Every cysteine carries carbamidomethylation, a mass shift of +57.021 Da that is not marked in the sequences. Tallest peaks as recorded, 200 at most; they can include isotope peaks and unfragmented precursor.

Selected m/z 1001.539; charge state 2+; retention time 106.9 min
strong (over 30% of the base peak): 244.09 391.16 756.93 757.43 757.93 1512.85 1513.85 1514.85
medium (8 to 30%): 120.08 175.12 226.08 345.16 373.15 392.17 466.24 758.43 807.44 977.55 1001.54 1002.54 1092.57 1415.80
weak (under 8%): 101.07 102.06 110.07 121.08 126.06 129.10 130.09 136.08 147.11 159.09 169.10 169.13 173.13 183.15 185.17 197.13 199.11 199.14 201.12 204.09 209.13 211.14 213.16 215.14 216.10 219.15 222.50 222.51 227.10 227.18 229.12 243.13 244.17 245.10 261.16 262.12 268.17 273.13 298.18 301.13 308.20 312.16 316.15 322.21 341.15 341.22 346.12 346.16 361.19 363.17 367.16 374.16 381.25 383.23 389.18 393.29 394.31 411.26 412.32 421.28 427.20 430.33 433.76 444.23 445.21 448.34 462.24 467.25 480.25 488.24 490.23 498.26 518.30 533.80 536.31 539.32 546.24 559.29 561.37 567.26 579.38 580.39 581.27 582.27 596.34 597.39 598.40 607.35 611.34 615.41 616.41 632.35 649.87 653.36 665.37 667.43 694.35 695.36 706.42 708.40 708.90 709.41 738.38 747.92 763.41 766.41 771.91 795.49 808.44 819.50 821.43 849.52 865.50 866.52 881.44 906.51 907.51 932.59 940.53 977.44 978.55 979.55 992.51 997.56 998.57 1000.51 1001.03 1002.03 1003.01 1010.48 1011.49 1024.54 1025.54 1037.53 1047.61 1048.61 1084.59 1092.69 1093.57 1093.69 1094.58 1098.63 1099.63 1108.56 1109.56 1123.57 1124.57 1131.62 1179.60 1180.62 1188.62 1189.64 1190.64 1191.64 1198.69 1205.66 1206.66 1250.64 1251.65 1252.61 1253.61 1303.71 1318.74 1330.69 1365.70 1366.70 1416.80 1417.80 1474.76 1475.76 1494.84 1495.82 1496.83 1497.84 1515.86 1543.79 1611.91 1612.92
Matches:
1. ENFVPPLLDAVLIDYQR, very strong, 99%
Mods: none
Theoretical neutral mass: 2001.0571 Da
Backbone bonds with an ion: 14 of 16
From protein: Exportin-1 (XPO1, O14980)
Position in protein: 774-790
Organism: Homo sapiens
Ion assignments: 175.12 = y1+, 466.24 = y3+, 581.27 = y4+, 694.35 = y5+, 807.44 = y6+, 906.51 = y7+, 977.55 = y8+, 1092.57 = y9+, 1205.66 = y10+, 1318.74 = y11+, 1415.80 = y12+, 708.40 = y12++, 1512.85 = y13+, 756.93 = y13++, 1611.91 = y14+, 244.09 = b2+, 391.16 = b3+, 490.23 = b4+, 1494.84 = y13-H2O+, 1495.82 = y13-NH3+, 747.92 = y13-H2O++, 226.08 = b2-H2O+, 373.15 = b3-H2O+, 102.06 = a1+, 216.10 = a2+, 363.17 = a3+, 462.24 = a4+, 1001.54 = prec++, 169.13 = int VP-CO, 183.15 = int PL-CO, 185.17 = int VL-CO, 197.13 = int VP, 201.12 = int LD-CO, 211.14 = int PL, 213.16 = int VL, 227.18 = int LL, 229.12 = int LD, 262.12 = int NF, 308.20 = int PPL, 361.19 = int NFV, 421.28 = int PPLL, 536.31 = int PPLLD, 607.35 = int PPLLDA, 101.07 = imm(Q), 120.08 = imm(F), 136.08 = imm(Y), 121.08 = imm(F) M+1, 245.10 = b2+ M+1, 374.16 = b3-H2O+ M+1, 392.17 = b3+ M+1, 467.25 = y3+ M+1, 582.27 = y4+ M+1, 695.36 = y5+ M+1, 708.90 = y12++ M+1, 709.41 = y12++ M+2, 757.43 = y13++ M+1, 757.93 = y13++ M+2, 758.43 = y13++ M+3, 808.44 = y6+ M+1, 907.51 = y7+ M+1, 978.55 = y8+ M+1, 979.55 = y8+ M+2, 1093.57 = y9+ M+1, 1094.58 = y9+ M+2, 1206.66 = y10+ M+1, 1416.80 = y12+ M+1, 1417.80 = y12+ M+2, 1496.83 = y13-NH3+ M+1, 1497.84 = y13-NH3+ M+2, 1513.85 = y13+ M+1, 1514.85 = y13+ M+2, 1515.86 = y13+ M+3, 1612.92 = y14+ M+1

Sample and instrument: The sample under study is from Homo sapiens. MS/MS fragmentation: HCD.